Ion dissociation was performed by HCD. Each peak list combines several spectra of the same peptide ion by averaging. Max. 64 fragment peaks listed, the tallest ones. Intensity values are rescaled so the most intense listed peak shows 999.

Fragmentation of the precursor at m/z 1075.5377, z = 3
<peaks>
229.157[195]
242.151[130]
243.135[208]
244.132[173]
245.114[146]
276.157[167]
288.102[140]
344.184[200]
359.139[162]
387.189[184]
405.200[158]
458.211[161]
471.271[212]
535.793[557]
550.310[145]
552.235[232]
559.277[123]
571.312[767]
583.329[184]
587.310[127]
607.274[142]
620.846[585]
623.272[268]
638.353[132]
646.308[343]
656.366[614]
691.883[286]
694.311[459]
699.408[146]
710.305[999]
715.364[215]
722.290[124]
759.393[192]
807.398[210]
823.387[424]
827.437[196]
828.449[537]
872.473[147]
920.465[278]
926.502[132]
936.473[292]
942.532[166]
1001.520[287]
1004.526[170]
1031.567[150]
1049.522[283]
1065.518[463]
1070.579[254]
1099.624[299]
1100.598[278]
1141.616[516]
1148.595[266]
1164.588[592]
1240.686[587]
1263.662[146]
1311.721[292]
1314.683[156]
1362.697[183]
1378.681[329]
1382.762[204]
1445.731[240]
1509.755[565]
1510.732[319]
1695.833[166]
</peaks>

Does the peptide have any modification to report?
Yes, it has acetylation on the N-terminus, oxidation on M14 and oxidation on M26.

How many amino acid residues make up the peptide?
29 residues.

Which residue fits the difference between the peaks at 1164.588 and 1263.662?
Spacing 99.074 -> valine (V), residue mass 99.068.

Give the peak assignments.
- 276.16: y2 +EK
- 405.20: y3 +E
- 552.24: y4 +M(ox)
- 623.27: y5 +A
- 710.31: y6 +S
- 823.39: y7 +I
- 936.47: y8 +L
- 1065.52: y9 +E
- 1164.59: y10 +V
- 1263.66: y11 +V
- 1378.68: y12 +D
- 1695.83: y15 +SVM
- 243.14: b2 +(ac)-SI
- 344.18: b3 +T
- 587.31: b5 +KD
- 715.36: b6 +Q
- 828.45: b7 +I
- 471.27: b8 2+ +I
- 1070.58: b9 +E
- 535.79: b9 2+
- 1141.62: b10 +A
- 571.31: b10 2+
- 1240.69: b11 +V
- 620.85: b11 2+
- 1311.72: b12 +A
- 656.37: b12 2+
- 1382.76: b13 +A
- 691.88: b13 2+
- 387.19: y3-H2O
- 559.28: y5-CH4SO
- 646.31: y6-CH4SO
- 759.39: y7-CH4SO
- 872.47: y8-CH4SO
- 1001.52: y9-CH4SO
- 1100.60: y10-CH4SO
- 1314.68: y12-CH4SO
- 1445.73: y13-CH4SO
- 242.15: internal QI
- 244.13: internal KD

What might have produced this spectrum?
(ac)-SITKDQIIEAVAAM(ox)SVMDVVELISAM(ox)EEK (high)

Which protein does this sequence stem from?
Large ribosomal subunit protein bL12 (rplL, P0A7K2), residues 2 to 30.

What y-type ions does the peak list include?
y2, y3, y4, y5, y6, y7, y8, y9, y10, y11, y12 and y15.

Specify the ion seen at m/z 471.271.
That's b8 2+ at m/z 471.271, in other words the first 8 residues (SITKDQII), charge 2+.